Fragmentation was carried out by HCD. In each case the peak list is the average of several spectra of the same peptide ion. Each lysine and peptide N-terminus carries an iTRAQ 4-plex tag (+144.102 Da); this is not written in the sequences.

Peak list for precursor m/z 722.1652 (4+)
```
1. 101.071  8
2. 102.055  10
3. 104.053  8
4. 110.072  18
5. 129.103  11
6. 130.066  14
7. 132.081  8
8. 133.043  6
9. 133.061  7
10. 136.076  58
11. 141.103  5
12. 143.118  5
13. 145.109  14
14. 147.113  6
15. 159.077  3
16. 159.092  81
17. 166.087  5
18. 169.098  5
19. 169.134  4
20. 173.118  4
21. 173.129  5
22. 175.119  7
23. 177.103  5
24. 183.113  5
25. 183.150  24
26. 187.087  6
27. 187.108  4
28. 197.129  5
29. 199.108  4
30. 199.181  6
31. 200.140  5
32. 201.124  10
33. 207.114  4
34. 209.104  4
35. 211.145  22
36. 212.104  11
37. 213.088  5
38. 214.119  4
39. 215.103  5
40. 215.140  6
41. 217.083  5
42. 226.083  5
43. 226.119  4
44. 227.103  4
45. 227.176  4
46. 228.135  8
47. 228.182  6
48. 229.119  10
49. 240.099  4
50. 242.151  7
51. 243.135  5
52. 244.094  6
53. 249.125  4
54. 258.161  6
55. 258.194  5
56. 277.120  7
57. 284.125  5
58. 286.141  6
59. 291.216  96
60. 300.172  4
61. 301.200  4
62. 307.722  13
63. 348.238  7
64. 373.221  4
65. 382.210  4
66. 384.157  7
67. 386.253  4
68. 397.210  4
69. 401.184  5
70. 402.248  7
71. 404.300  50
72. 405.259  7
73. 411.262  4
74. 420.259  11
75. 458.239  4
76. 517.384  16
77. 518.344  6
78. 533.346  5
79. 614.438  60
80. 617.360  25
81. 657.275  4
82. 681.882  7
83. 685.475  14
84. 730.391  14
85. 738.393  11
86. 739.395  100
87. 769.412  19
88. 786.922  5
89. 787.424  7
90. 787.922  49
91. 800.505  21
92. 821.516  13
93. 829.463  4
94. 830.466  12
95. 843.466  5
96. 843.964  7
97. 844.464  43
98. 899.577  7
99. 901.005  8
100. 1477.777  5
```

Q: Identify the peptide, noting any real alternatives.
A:
  LQYKPLSDEDPLLWVDAPLIK [near certain, 99%]

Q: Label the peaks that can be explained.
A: 101.071 Q immonium, 102.055 E immonium, 136.076 Y immonium, 141.103 internal-AP-CO, 145.109 whole tag, 159.092 W immonium, 169.098 internal-AP, 173.129 internal-LS-CO, 183.113 internal-LS-H2O, 183.150 internal-PL-CO, 187.108 internal-VD-CO, 199.181 internal-LL-CO, 201.124 internal-LS, 211.145 internal-PL, 213.088 internal-DP, 215.103 internal-VD, 227.176 internal-LL, 258.194 b1, 284.125 internal-DAP, 286.141 internal-VDA, 291.216 y1, 300.172 internal-LW, 307.722 y4 2+, 386.253 b2, 397.210 internal-DAPL, 401.184 internal-WVD, 404.300 y2, 411.262 b4 2+, 517.384 y3, 614.438 y4, 617.360 b8 2+, 657.275 internal-PLSDED, 681.882 b9 2+, 685.475 y5, 730.391 b10-H2O 2+, 739.395 b10 2+, 787.922 b11 2+, 800.505 y6, 821.516 b4, 844.464 b12 2+, 899.577 y7, 901.005 b13 2+, 1477.777 b10

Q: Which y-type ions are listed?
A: y1, y2, y3, y4, y5, y6 and y7.